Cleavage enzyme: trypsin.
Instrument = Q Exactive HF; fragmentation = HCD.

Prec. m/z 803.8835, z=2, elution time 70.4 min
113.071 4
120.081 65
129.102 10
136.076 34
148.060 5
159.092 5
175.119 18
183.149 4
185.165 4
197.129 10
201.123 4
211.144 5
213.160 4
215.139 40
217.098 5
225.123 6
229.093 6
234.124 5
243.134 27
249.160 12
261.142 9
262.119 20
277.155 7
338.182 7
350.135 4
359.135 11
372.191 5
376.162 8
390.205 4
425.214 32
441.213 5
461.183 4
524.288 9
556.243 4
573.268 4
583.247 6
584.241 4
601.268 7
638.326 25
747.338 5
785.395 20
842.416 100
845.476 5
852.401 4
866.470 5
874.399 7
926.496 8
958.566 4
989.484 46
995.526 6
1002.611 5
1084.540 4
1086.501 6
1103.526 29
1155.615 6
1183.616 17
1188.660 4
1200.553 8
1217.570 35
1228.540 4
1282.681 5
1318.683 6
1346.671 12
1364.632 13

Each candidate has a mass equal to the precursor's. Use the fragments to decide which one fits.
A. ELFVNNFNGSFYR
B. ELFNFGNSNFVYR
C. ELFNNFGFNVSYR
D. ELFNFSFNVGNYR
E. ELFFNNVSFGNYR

It's C: ELFNNFGFNVSYR.

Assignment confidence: 99%
Marked peaks: 175.12 [y1], 338.18 [y2], 425.21 [y3], 524.29 [y4], 638.33 [y5], 785.40 [y6], 842.42 [y7], 989.48 [y8], 1103.53 [y9], 1217.57 [y10], 1364.63 [y11], 243.13 [b2], 390.21 [b3], 1086.50 [y9-NH3], 1200.55 [y10-NH3], 225.12 [b2-H2O], 372.19 [b3-H2O], 601.27 [b5-NH3], 215.14 [a2], 229.09 [internal NN], 234.12 [internal FN-CO], 262.12 [internal FN], 376.16 [internal FNN], 120.08 [imm F], 136.08 [imm Y]